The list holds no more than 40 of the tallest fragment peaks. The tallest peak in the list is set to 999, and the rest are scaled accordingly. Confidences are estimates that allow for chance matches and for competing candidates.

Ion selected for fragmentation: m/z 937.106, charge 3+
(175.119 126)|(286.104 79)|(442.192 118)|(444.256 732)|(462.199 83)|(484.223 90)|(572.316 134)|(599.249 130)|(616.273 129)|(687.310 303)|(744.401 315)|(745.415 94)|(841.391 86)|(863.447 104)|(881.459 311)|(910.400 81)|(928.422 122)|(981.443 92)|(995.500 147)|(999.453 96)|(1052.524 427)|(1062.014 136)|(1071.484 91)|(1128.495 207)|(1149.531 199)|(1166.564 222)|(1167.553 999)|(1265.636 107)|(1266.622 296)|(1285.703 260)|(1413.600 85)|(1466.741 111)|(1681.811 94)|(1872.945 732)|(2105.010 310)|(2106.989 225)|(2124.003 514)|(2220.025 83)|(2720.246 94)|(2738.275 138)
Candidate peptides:
1. APGPSYNPGSAESESLVNGNHTAQPATR (prob. 0.99)
Calculated mass: 2808.3063 Da; Explained intensity: 57%; Backbone bonds with an ion: 15 of 27; Neutral mass: 2808.296 Da
Peak annotations:
444.256,y4+
1052.524,y10+
744.401,y7+
881.459,y8+
2105.010,y21-H2O+
687.310,b7+
1166.564,y11+
1128.495,b12+
1149.531,y11-NH3+
995.500,y9+
2738.275,y27+
1062.014,y21++
572.316,y5+
616.273,internal-PGPSYN
175.119,y1+
928.422,b10+
442.192,internal-PGSAE
1265.636,y12+
863.447,y8-H2O+
999.453,b11+
2720.246,y27-H2O+
1681.811,y16+
981.443,b11-H2O+
841.391,b9+
1413.600,b15-H2O+
462.199,internal-PSYN
910.400,b10-H2O+

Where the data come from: Sample species: Cricetulus griseus. Experimental condition: strain: CHO cells; material: cells; extract: membrane fraction. Enzymatic digestion was performed using trypsin. For these measurements the instrument was Q Exactive HF. The software merged each recognised isotope cluster into one peak at charge 1.